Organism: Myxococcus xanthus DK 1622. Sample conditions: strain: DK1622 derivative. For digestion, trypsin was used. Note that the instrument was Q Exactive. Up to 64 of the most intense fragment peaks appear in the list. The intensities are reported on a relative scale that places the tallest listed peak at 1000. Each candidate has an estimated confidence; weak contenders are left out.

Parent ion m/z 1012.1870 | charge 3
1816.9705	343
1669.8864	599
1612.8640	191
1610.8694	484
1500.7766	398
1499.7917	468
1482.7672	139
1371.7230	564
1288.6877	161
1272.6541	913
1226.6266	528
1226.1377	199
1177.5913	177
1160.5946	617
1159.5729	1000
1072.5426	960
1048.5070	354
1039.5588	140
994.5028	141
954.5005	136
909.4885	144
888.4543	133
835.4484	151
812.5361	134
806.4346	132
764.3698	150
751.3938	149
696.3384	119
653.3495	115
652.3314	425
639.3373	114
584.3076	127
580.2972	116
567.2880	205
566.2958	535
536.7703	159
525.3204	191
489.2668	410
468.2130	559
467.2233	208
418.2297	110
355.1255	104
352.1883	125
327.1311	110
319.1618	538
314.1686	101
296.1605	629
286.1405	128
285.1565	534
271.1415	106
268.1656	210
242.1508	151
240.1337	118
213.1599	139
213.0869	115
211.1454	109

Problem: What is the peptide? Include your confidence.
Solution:
#1 EALGNVGSTEFLFGIQVLSPSHVYAVGDK (prob. 99%)

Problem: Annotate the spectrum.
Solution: 1159.5729 is y11, 1072.5426 is y10, 1272.6541 is y12, 296.1605 is b3-H2O, 1669.8864 is y16, 1371.7230 is y13, 468.2130 is b5-NH3, 319.1618 is y3, 566.2958 is b6-H2O, 285.1565 is int(LGN), 1499.7917 is y14, 652.3314 is y6, 489.2668 is y5, 1816.9705 is y17, 467.2233 is b5-H2O, 567.2880 is b6-NH3, 1226.1377 is y23²⁺, 1612.8640 is y15, 536.7703 is y10²⁺, 242.1508 is int(IQ), 835.4484 is y16²⁺, 751.3938 is y7, 1482.7672 is y14-NH3, 213.1599 is int(VL), 888.4543 is y8, 584.3076 is b6, 580.2972 is y11²⁺, 418.2297 is y4, 271.1415 is int(GNV), 314.1686 is b3

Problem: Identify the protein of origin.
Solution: Lipoprotein (MXAN_3906, Q1D5I7), residues 533 to 561.

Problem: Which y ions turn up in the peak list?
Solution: y3, y4, y5, y6, y7, y8, y10, y11, y12, y13, y14, y15, y16, y17 and y23.